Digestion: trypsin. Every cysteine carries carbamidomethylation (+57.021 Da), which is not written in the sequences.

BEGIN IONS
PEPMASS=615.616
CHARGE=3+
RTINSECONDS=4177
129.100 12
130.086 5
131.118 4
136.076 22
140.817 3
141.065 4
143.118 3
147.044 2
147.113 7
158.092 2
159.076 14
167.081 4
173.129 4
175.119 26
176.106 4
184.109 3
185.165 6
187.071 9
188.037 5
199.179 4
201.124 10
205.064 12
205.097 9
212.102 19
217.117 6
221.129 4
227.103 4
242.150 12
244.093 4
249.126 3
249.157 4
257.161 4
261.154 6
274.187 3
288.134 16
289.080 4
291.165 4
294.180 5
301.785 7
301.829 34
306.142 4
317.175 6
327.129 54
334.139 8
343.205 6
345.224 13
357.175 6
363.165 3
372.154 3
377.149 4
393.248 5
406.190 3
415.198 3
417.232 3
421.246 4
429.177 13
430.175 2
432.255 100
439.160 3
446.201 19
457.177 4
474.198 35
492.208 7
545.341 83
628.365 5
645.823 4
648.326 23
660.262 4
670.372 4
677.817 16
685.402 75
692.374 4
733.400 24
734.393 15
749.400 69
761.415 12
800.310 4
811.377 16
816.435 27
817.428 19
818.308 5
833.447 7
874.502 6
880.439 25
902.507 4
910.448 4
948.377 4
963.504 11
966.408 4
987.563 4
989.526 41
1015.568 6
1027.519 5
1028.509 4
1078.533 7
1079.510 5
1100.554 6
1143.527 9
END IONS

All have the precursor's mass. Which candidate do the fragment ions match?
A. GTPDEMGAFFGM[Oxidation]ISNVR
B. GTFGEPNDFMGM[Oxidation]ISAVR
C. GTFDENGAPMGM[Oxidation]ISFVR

(B)

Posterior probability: 0.98
Ions assigned: {"b2-H2O": 141.065, "y1-NH3": 158.092, "b2": 159.076, "y1": 175.119, "y2-NH3": 257.161, "y2": 274.187, "b3-H2O": 288.134, "b3": 306.142, "int(PND)": 327.129, "int(FGE)": 334.139, "y3": 345.224, "b4": 363.165, "y4": 432.255, "b5-H2O": 474.198, "b5": 492.208, "y5": 545.341, "y7-CH4SO": 685.402, "y6": 692.374, "y7": 749.400, "y8-CH4SO": 816.435, "y8": 880.439, "b9-NH3": 948.377, "y9-CH4SO": 963.504, "y10-CH4SO": 1078.533}